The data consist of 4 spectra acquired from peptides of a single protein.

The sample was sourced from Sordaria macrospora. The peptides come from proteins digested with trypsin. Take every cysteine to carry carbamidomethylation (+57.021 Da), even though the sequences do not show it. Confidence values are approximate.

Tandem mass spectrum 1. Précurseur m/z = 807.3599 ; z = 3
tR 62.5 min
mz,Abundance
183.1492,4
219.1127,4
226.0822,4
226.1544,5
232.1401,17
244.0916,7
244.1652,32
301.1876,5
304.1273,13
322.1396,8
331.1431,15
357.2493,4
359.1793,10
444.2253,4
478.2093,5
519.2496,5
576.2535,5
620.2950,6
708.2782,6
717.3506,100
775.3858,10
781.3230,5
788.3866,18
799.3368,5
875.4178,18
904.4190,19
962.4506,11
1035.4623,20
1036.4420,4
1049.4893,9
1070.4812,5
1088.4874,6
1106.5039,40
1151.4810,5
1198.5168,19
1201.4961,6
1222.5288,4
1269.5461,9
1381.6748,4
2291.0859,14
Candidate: SSFFSGWGGSSNIGSSSAPTTADGR
Certainty: confident, 99%
Fragment ions:
232.1401: y(2)
244.0916: int. ADG
304.1273: b(3)-H2O
322.1396: b(3)
359.1793: y(7)²⁺
478.2093: int. FSGW
519.2496: y(5)
620.2950: y(6)
717.3506: y(7)
781.3230: b(7)-H2O
788.3866: y(8)
799.3368: b(7)
875.4178: y(9)
904.4190: y(19)²⁺
962.4506: y(10)
1049.4893: y(11)
1088.4874: y(12)-H2O
1106.5039: y(12)
1201.4961: b(12)
Further peaks fit a co-eluting peptide: IGCIFGTGCNAAYMENCGSIPK (3+, m/z 807.36): y(2) 244.1652, b(3) 331.1431, y(3) 357.2493, b(4) 444.2253, y(9) 1035.4623, y(10) 1198.5168, b(12) 1222.5288

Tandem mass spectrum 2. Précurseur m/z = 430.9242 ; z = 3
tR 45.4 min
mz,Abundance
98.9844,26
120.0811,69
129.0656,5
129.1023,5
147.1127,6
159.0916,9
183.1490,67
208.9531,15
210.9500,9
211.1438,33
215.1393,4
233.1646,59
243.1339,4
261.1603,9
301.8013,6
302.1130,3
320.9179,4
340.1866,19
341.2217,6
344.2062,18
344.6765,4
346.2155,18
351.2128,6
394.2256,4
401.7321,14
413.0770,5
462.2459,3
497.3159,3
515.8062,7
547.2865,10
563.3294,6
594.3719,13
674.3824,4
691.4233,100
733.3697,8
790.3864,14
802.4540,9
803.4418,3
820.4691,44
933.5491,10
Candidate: FLPIEPPRPPK
Certainty: confident, 99%
Fragment ions:
120.0811: immonium F
129.1023: y(1)-H2O
147.1127: y(1)
183.1490: int. LP-CO
211.1438: int. LP
215.1393: int. IE-CO
233.1646: a(2)
243.1339: int. IE
261.1603: b(2)
340.1866: int. PIE
341.2217: y(3)
344.2062: y(9)³⁺
346.2155: y(6)²⁺
351.2128: int. PPR
401.7321: y(7)-H2O²⁺
497.3159: y(4)
515.8062: y(9)²⁺
594.3719: y(5)
691.4233: y(6)
802.4540: y(7)-H2O
803.4418: y(7)-NH3
820.4691: y(7)
933.5491: y(8)

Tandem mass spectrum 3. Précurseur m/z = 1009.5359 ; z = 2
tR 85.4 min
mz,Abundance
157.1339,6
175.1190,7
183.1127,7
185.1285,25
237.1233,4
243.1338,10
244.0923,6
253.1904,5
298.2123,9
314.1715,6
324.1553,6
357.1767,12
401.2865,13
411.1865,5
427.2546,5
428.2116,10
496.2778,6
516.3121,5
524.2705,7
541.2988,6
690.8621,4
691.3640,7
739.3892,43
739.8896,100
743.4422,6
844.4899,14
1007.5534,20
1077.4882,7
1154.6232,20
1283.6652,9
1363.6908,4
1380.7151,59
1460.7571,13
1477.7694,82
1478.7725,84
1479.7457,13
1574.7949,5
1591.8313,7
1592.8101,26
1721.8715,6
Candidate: IALENPPEFYTNLDIIR
Certainty: confident, 99%
Fragment ions:
157.1339: a(2)
175.1190: y(1)
185.1285: b(2)
243.1338: int. LE
244.0923: int. EN
298.2123: b(3)
314.1715: int. ALE
324.1553: int. PPE
357.1767: int. LEN
401.2865: y(3)
427.2546: b(4)
428.2116: int. ALEN
516.3121: y(4)
524.2705: b(5)-NH3
541.2988: b(5)
690.8621: y(11)²⁺
739.3892: y(12)²⁺
743.4422: y(6)
844.4899: y(7)
1007.5534: y(8)
1154.6232: y(9)
1283.6652: y(10)
1363.6908: y(11)-NH3
1380.7151: y(11)
1477.7694: y(12)
1478.7725: y(12) M+1
1574.7949: y(13)-NH3

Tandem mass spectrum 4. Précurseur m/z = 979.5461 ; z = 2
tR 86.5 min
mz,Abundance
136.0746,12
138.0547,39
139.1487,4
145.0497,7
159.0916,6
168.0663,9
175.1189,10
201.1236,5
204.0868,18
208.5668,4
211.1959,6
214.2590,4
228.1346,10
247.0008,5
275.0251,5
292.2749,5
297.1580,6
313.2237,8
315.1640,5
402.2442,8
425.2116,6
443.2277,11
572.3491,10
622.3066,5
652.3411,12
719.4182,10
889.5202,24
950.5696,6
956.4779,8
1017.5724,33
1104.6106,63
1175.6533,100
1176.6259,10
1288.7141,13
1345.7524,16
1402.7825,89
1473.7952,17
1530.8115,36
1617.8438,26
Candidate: LGGLSGAGGIASGAGLFGLGGIR
Certainty: confident, 99%
Fragment ions:
175.1189: y(1)
201.1236: int. LS
228.1346: b(3)
315.1640: int. GGLS
402.2442: y(4)
572.3491: y(6)
652.3411: b(9)-H2O
719.4182: y(7)
889.5202: y(9)
1017.5724: y(11)
1104.6106: y(12)
1175.6533: y(13)
1288.7141: y(14)
1345.7524: y(15)
1402.7825: y(16)
1473.7952: y(17)
1530.8115: y(18)
1617.8438: y(19)

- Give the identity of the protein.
  Arrestin-like N-terminal domain-containing protein (SMACR_05511, A0A8S9A1U3).

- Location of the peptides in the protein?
  IALENPPEFYTNLDIIR (5-21), LGGLSGAGGIASGAGLFGLGGIR (128-150), FLPIEPPRPPK (206-216), SSFFSGWGGSSNIGSSSAPTTADGR (244-268).

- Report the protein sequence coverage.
  covered=76; length=600 residues; coverage=13%